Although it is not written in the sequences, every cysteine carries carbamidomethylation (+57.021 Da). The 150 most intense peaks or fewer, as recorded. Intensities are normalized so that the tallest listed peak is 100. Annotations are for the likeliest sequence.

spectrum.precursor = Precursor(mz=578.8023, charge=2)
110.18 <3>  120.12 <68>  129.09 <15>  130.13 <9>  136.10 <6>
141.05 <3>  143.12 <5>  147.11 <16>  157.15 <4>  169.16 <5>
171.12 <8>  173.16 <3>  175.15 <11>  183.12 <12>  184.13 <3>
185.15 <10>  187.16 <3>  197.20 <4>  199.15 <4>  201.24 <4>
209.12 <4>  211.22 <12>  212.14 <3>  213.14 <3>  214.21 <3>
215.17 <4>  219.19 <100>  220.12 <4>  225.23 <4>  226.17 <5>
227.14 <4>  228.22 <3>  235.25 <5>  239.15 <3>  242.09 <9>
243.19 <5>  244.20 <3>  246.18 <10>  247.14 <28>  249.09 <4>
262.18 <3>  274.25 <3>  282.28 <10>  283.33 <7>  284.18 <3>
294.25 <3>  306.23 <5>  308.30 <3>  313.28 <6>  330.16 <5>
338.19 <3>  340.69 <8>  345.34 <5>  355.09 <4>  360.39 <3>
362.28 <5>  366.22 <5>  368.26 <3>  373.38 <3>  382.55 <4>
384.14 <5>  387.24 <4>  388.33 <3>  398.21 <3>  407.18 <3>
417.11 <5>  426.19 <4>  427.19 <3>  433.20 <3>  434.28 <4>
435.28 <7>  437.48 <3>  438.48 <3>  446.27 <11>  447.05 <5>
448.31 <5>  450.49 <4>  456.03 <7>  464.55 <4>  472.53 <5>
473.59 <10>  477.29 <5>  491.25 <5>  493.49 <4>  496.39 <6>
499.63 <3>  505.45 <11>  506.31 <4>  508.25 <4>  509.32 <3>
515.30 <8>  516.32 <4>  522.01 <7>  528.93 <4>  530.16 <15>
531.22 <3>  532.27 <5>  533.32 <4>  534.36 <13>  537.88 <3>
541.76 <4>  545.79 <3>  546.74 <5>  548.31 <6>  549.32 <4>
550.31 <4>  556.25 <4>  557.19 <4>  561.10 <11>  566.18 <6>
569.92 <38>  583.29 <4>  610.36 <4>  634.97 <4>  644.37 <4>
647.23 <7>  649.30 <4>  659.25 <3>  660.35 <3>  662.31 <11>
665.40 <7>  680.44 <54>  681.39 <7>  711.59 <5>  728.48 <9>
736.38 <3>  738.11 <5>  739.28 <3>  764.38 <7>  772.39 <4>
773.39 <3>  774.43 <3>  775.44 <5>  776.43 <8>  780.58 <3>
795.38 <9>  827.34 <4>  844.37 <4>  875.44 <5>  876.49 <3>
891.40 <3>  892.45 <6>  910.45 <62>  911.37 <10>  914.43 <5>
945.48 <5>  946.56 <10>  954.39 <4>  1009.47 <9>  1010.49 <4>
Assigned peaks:
m/z 147.11: y1 +K
m/z 246.18: y2 +V
m/z 345.34: y3 +V
m/z 446.27: y4 +T
m/z 680.44: y6 +PH
m/z 340.69: y6(2+)
m/z 795.38: y7 +D
m/z 910.45: y8 +D
m/z 1009.47: y9 +V
m/z 505.45: y9(2+)
m/z 247.14: b2 +FV
m/z 477.29: b4 +DD
m/z 129.09: y1-H2O
m/z 662.31: y6-H2O
m/z 892.45: y8-H2O
m/z 556.25: b5-H2O
m/z 219.19: a2
m/z 569.92: prec-H2O(2+)
m/z 681.39: y6 iso1
Proposed sequence: FVDDPHTVVK
Posterior probability: 99%
Other contenders: n/a
Mods: none
Chemical formula: C53H81N13O16
Calculated mass: 1155.5924 Da
Precursor error: -2.1 ppm
Order not fixed by the main ion series: P5-H6

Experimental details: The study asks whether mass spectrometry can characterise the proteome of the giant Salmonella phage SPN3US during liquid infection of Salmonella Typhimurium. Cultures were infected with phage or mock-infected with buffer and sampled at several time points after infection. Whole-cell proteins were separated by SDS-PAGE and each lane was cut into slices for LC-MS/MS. Experimental condition: organism: Salmonella enterica serovar Typhimurium; material: cells; medium: M9CA medium with glucose. The proteins were cleaved with trypsin. Spectrometer: Orbitrap Fusion Lumos. Low-resolution MS/MS; allow 0.5 m/z on fragment masses.